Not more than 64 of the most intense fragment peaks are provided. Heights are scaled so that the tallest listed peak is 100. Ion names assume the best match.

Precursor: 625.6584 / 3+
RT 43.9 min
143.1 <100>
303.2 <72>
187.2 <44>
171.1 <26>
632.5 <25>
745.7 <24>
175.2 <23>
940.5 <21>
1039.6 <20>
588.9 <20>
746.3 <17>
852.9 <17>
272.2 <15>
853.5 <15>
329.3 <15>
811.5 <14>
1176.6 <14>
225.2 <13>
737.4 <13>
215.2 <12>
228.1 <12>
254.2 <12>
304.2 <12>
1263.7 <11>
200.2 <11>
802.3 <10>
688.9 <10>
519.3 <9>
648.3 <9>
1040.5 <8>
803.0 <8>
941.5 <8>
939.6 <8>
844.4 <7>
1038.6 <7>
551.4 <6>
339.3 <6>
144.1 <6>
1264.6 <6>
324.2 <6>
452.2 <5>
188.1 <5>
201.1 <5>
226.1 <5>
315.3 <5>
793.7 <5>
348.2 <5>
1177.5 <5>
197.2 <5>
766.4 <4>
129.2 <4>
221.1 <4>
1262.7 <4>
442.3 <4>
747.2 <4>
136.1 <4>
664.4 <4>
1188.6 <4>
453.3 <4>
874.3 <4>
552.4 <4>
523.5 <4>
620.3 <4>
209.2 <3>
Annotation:
175.2  y1
303.2  y2
519.3  y4
648.3  y5
811.5  y6
940.5  y7
1039.6  y8
1176.6  y9
588.9  y9²⁺
1263.7  y10
632.5  y10²⁺
688.9  y11²⁺
745.7  y12²⁺
802.3  y13²⁺
852.9  y14²⁺
171.1  b2
272.2  b3
254.2  b3-H2O
143.1  a2
136.1  Y immonium
941.5  y7+i
1040.5  y8+i
1177.5  y9+i
1264.6  y10+i
Matches:
  GITINISHVEYQ[Deamidated]TDKR - 98%
Molecular formula: C81H131N23O28
Bond coverage: 13 of 15
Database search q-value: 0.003
From protein: Elongation factor Tu (tuf, A0QS98)
Taxon: Mycolicibacterium smegmatis

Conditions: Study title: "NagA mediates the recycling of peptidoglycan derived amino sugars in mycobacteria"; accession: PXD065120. The sample was taken from Mycolicibacterium smegmatis. Sample conditions: material: whole cells; medium: Middlebrook 7H9; time: mid-exponential phase (OD600 0.8); genotype: wild type. Proteolytic enzyme: trypsin. Acquired on Orbitrap Fusion. Fragment m/z values are accurate only to about 0.5.